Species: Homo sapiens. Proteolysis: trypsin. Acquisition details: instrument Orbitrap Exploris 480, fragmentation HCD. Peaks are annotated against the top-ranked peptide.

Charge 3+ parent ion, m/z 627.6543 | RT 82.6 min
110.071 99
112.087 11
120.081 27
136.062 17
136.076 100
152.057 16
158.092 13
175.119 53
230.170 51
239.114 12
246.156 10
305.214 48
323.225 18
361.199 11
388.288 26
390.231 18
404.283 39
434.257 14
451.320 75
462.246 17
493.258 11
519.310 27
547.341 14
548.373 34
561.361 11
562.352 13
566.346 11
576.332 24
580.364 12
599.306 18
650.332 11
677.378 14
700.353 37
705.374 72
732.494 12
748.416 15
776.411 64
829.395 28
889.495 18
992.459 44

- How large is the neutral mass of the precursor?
  In daltons, 1879.941, from (m/z − 1.00728) × 3.

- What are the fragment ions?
  H immonium (110.071); R-NH3 immonium (112.087); Y immonium (136.076); y1-NH3 (158.092); y1 (175.119); int. TH (239.114); tag ion (305.214); y2 (361.199); b1 (404.283); y3 (462.246); b2 (519.310); b3 (576.332); y4 (599.306); a4 (677.378); y5 (700.353); b4 (705.374); a5 (748.416); b5 (776.411); y6 (829.395); b6 (889.495); y7 (992.459)

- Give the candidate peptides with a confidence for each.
  [+304.2071]-VN[+0.9840]GEAIYETHTWR (99%)